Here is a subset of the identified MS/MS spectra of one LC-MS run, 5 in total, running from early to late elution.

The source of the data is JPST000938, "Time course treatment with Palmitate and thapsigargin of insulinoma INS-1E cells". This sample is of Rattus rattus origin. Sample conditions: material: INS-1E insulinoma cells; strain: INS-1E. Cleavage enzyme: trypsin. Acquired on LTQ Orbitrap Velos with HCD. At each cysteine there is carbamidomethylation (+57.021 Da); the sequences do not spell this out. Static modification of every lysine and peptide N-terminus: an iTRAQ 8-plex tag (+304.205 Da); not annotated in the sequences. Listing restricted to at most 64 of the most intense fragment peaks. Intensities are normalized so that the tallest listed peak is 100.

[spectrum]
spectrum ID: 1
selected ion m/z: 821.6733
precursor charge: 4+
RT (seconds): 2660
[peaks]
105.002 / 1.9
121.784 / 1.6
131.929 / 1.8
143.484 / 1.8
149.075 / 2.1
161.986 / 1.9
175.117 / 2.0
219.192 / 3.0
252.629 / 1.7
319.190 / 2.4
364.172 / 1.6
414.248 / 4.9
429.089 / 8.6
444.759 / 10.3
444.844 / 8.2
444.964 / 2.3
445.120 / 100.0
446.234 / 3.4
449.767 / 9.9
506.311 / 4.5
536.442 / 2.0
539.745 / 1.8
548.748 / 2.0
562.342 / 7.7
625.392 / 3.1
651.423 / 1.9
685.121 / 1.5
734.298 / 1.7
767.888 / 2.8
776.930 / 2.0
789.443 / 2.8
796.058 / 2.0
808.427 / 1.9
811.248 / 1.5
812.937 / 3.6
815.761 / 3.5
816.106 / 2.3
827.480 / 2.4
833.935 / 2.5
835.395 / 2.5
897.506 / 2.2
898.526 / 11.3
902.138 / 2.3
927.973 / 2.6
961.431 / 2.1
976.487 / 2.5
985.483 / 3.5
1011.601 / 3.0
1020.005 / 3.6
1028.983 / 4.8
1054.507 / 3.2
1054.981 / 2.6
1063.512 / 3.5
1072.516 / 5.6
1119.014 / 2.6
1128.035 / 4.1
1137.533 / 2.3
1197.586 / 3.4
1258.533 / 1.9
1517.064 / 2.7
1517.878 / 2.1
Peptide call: GSLPPAALESSDSTNTTIEDEDAKAR - highly likely
Peak labels:
ion	m/z
y1+	175.117
b3+	562.342
y11-H2O++	767.888
y11++	776.930
y19+++	796.058
b6+	827.480
y12++	833.935
b7+	898.526
y14++	927.973
y15-H2O++	976.487
y15++	985.483
b8+	1011.601
y16-H2O++	1020.005
y16++	1028.983
y17-H2O++	1063.512
y17++	1072.516
y18-H2O++	1128.035

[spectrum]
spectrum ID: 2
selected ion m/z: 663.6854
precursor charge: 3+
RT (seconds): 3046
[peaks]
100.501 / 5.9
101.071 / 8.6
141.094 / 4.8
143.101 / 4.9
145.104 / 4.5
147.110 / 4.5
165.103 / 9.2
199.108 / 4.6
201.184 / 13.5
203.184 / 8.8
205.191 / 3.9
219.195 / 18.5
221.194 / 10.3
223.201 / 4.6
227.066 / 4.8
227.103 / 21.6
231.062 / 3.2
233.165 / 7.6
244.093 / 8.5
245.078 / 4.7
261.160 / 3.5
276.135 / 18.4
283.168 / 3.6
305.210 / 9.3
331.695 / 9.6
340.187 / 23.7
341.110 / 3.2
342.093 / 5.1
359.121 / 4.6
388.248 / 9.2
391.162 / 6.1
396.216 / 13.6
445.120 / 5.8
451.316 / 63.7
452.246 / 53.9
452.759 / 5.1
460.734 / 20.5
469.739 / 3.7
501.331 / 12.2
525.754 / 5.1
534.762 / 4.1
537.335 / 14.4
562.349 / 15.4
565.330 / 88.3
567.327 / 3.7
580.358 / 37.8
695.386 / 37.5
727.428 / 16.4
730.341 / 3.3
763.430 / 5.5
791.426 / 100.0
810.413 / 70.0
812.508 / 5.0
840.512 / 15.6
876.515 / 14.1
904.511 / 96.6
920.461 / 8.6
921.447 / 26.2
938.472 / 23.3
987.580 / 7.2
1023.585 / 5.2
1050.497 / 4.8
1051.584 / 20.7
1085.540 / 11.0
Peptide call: M[Oxidation]LPELFQDDEK - almost certain
Peak labels:
ion	m/z
immonium Q	101.071
PE-CO internal	199.108
DE-H2O internal	227.066
PE internal	227.103
DD internal	231.062
LF-CO internal	233.165
QD internal	244.093
DE internal	245.078
LF internal	261.160
FQ internal	276.135
intact tag	305.210
LPE internal	340.187
QDD internal	359.121
FQD internal	391.162
y1+	451.316
b1+	452.246
y5-H2O++	460.734
y5++	469.739
b2-CH4SO+	501.331
y6-NH3++	534.762
a2+	537.335
y2-H2O+	562.349
b2+	565.330
y2+	580.358
y3+	695.386
b4-CH4SO+	727.428
PELFQD internal	730.341
a4+	763.430
b4+	791.426
y4+	810.413
b5-CH4SO+	840.512
a5+	876.515
b5+	904.511
y5-H2O+	920.461
y5-NH3+	921.447
y5+	938.472
b6-CH4SO+	987.580
a6+	1023.585
b6+	1051.584
y6+	1085.540

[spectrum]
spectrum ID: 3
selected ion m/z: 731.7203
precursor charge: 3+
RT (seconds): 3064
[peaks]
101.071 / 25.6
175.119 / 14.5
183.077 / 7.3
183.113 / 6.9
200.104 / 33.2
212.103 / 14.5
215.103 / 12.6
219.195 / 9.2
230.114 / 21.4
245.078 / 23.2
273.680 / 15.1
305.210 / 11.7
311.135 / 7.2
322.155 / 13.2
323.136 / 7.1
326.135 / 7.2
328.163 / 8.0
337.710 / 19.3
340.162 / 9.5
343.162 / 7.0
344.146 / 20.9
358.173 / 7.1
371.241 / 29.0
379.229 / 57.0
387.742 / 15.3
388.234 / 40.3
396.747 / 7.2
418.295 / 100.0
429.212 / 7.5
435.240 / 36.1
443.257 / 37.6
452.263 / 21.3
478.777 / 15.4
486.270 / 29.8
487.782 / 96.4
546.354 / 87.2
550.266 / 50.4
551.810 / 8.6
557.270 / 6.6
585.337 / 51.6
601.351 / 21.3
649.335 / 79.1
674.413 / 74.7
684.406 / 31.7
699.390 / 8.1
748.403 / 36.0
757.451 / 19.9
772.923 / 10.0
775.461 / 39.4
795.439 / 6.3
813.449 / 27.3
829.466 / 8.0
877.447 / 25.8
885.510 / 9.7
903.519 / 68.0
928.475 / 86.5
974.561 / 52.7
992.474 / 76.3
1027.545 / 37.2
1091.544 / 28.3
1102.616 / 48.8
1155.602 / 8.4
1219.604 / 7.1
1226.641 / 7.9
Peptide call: LQQTQAQVDEVVDIM[Oxidation]R - almost certain
Peak labels:
ion	m/z
immonium Q	101.071
y1+	175.119
QA internal	200.104
QT-H2O internal	212.103
VD internal	215.103
QT internal	230.114
DE internal	245.078
intact tag	305.210
y2+	322.155
VDE-H2O internal	326.135
QAQ internal	328.163
QQT-H2O internal	340.162
QVD internal	343.162
VDE internal	344.146
QQT internal	358.173
y3-CH4SO+	371.241
b1+	418.295
QTQA internal	429.212
y3+	435.240
y4-CH4SO+	486.270
b2+	546.354
y4+	550.266
y5-CH4SO+	585.337
y5+	649.335
b3+	674.413
y6-CH4SO+	684.406
y6+	748.403
b4-H2O+	757.451
b4+	775.461
y7-CH4SO+	813.449
y7+	877.447
b5-H2O+	885.510
b5+	903.519
y8-CH4SO+	928.475
b6+	974.561
y8+	992.474
y9-CH4SO+	1027.545
y9+	1091.544
b7+	1102.616
y10-CH4SO+	1155.602
y10+	1219.604
y11-CH4SO+	1226.641

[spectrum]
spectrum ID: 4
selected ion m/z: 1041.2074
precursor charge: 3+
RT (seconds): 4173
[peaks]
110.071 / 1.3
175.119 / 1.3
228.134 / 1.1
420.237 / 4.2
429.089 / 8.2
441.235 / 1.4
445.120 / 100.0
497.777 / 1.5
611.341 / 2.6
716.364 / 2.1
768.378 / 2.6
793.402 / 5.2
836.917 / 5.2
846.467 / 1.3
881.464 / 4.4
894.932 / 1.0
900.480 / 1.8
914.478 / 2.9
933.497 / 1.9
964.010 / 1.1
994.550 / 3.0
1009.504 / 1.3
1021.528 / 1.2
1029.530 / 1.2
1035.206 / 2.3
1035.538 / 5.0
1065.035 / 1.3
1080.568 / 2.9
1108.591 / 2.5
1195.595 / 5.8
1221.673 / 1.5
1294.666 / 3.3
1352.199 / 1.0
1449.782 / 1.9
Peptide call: DGSGFLINLIDSPGHVDFSSEVTAALR - almost certain
Peak labels:
ion	m/z
immonium H	110.071
y1+	175.119
b1+	420.237
y13++	716.364
b5+	768.378
y15++	793.402
y16++	836.917
y8+	846.467
b6+	881.464
b15++	914.478
y9+	933.497
b16++	964.010
b7+	994.550
b17++	1021.528
p-H2O+++	1035.206
p-NH3+++	1035.538
y10+	1080.568
b8+	1108.591
y11+	1195.595
b9+	1221.673
y12+	1294.666
b11+	1449.782

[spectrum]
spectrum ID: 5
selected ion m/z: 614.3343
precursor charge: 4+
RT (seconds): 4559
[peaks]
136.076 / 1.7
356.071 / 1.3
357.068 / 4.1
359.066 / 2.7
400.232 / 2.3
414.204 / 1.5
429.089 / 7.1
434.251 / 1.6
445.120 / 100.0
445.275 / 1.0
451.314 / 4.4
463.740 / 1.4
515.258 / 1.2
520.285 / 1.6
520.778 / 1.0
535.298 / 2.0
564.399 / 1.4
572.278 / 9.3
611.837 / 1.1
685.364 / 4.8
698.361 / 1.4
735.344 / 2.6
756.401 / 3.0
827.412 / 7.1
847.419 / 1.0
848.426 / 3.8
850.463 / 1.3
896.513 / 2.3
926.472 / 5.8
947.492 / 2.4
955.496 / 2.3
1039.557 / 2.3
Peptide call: ETYEVLLSFIQAALGDQPR - almost certain
Peak labels:
ion	m/z
immonium Y	136.076
y3+	400.232
LGDQ internal	414.204
b1+	434.251
y4+	515.258
b2+	535.298
y5+	572.278
y6+	685.364
b3+	698.361
y7+	756.401
b4+	827.412
b5+	926.472
y9+	955.496
b6+	1039.557